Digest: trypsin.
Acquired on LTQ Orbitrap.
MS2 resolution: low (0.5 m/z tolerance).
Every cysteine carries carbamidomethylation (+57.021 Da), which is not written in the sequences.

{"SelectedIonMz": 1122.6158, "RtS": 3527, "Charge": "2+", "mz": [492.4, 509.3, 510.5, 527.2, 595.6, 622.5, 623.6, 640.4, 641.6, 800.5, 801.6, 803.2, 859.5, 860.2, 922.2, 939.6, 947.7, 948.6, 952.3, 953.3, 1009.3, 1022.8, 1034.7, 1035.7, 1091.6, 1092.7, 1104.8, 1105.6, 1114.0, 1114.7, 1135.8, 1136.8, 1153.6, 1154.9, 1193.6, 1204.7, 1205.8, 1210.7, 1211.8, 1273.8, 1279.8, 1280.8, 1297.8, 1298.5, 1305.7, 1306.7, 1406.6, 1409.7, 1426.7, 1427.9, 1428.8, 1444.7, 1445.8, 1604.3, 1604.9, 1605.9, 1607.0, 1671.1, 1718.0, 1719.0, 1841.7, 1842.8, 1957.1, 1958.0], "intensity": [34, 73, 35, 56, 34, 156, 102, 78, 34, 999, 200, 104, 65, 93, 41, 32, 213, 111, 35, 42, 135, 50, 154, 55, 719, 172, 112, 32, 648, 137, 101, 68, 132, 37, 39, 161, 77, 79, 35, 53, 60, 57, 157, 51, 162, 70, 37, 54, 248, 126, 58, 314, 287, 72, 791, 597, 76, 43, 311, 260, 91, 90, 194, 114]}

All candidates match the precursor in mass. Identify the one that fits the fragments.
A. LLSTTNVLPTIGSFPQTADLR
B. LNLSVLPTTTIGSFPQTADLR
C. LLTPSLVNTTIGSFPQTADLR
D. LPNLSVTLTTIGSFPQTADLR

B, namely LNLSVLPTTTIGSFPQTADLR.

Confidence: 99%
Assignments:
800.5	y7
1604.9	y15
1091.6	y10
1114.0	p-H2O 2+
1605.9	y15 13C
1444.7	b14
1718.0	y16
1445.8	b14 13C
1719.0	y16 13C
947.7	y8
801.6	y7 13C
1957.1	b19
1092.7	y10 13C
1305.7	y12
1204.7	y11
1297.8	b13
622.5	b6-H2O
1034.7	y9
1009.3	y19 2+
1958.0	b19 13C
948.6	y8 13C
803.2	y15 2+
1135.8	b11-H2O
1210.7	b12
640.4	b6
1205.8	y11 13C
509.3	b5-H2O
1306.7	y12 13C
859.5	y16 2+
1279.8	b13-H2O
1035.7	y9 13C
1022.8	b10-H2O
1211.8	b12 13C
641.6	b6 13C
939.6	b9